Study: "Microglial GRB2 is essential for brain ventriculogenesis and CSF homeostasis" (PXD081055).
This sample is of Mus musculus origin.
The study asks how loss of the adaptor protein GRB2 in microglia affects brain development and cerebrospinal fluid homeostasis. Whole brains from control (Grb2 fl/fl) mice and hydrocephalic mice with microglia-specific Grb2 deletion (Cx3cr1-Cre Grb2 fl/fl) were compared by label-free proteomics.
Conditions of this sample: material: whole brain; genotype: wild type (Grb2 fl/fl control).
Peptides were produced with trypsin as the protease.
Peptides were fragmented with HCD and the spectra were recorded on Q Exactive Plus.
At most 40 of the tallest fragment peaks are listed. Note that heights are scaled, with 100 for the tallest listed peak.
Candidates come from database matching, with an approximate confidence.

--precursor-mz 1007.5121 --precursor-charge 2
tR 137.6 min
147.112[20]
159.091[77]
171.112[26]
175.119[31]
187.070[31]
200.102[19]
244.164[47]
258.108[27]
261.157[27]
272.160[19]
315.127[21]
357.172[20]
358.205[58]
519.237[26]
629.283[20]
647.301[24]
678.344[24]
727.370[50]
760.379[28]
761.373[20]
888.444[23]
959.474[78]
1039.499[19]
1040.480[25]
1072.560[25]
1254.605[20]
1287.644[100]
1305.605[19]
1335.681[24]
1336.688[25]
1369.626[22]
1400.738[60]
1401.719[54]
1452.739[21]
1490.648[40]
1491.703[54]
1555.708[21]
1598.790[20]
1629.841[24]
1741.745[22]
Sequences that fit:
* GEAQDLLSQIAQLQEENK	99%
Modified residues: none | Mass error: +4.1 ppm | Bond coverage: 12 of 17 | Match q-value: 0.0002 | Neutral mass: 2013.010 Da | Order not fixed by the main ion series: G1-E2, Q4-L6, S8-Q9
Peak assignments:
147.112[20] y1
159.091[77] unknown
171.112[26] unknown
175.119[31] unknown
187.070[31] b2
200.102[19] int(AQ)
244.164[47] unknown
258.108[27] b3
261.157[27] y2
272.160[19] unknown
315.127[21] int(AQD)
357.172[20] unknown
358.205[58] unknown
519.237[26] y4
629.283[20] y5-H2O
647.301[24] y5
678.344[24] unknown
727.370[50] b7
760.379[28] y6
761.373[20] unknown
888.444[23] y7
959.474[78] y8
1039.499[19] unknown
1040.480[25] unknown
1072.560[25] y9
1254.605[20] unknown
1287.644[100] y11
1305.605[19] unknown
1335.681[24] unknown
1336.688[25] unknown
1369.626[22] unknown
1400.738[60] y12
1401.719[54] unknown
1452.739[21] unknown
1490.648[40] unknown
1491.703[54] unknown
1555.708[21] unknown
1598.790[20] unknown
1629.841[24] unknown
1741.745[22] unknown